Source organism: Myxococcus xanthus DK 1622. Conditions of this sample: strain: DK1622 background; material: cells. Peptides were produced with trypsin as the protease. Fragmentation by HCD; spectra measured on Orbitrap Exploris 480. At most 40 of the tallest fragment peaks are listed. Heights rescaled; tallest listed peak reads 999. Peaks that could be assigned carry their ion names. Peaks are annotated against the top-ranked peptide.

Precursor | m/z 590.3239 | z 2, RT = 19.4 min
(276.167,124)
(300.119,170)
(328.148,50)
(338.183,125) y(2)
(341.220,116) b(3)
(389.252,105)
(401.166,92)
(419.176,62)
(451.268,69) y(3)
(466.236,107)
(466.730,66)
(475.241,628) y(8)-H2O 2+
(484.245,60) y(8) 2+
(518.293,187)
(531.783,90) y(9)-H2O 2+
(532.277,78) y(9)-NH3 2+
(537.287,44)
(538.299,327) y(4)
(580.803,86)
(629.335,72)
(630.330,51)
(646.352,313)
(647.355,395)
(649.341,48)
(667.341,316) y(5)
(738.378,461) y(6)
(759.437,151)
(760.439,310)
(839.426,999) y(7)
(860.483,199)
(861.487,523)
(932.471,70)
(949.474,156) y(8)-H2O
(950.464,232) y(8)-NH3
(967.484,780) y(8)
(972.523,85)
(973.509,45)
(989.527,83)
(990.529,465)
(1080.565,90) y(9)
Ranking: {"VLQTAESLYR": 0.99}
PTMs: none
Matched intensity: 54%
Backbone bonds with an ion: 8 of 9
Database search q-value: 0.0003
Source protein: adenosine deaminase (add, Q1DC52)
Specificity: one end was not made by the enzyme